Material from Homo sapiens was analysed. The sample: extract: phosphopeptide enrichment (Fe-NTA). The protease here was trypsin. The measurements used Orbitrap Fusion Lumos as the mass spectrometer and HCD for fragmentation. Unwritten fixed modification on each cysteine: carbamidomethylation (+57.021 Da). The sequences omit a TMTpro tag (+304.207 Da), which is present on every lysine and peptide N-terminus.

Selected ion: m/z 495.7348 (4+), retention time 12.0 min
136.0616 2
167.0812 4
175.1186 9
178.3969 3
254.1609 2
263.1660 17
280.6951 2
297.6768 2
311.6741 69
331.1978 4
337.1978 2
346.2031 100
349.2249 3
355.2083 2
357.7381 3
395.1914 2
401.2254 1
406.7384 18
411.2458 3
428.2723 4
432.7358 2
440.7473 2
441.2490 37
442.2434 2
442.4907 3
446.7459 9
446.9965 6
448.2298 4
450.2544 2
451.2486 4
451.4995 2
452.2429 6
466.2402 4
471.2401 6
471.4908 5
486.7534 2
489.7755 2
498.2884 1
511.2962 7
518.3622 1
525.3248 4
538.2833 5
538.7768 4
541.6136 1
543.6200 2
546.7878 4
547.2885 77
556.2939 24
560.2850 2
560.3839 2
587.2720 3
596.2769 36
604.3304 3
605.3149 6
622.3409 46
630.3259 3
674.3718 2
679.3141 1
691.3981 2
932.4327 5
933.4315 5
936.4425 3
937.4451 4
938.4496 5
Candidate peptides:
1) VRHDS[+79.9663]PDPS[+79.9663]PPRR (99%)
Modifications: phosphorylation on S5 and phosphorylation on S9
Monoisotopic mass: 1978.9100 Da
Error: +0.0 ppm
Share of listed intensity explained: 56%
Bond coverage: 7 of 12
Species: Homo sapiens
Precursor neutral mass: 1978.910 Da
Residues the ladder does not order: V1-R2, S5-D7, P8-S9, P11-R12
Assigned peaks: 175.1186: y1, 254.1609: PR internal, 263.1660: y4^2, 280.6951: b2^2, 297.6768: y5-98^2, 346.2031: y6-98^2, 349.2249: b3^2, 395.1914: y6^2, 406.7384: b4^2, 411.2458: y3-17, 428.2723: y3, 441.2490: b5-98^2, 452.2429: y8-98^2, 471.2401: parent-98^4, 471.4908: parent-98^4 isotope, 489.7755: b6-98^2, 525.3248: y4, 547.2885: b7-98^2, 560.3839: b2, 587.2720: b7-18^2, 596.2769: b7^2, 679.3141: b9-98^2, 691.3981: y6-98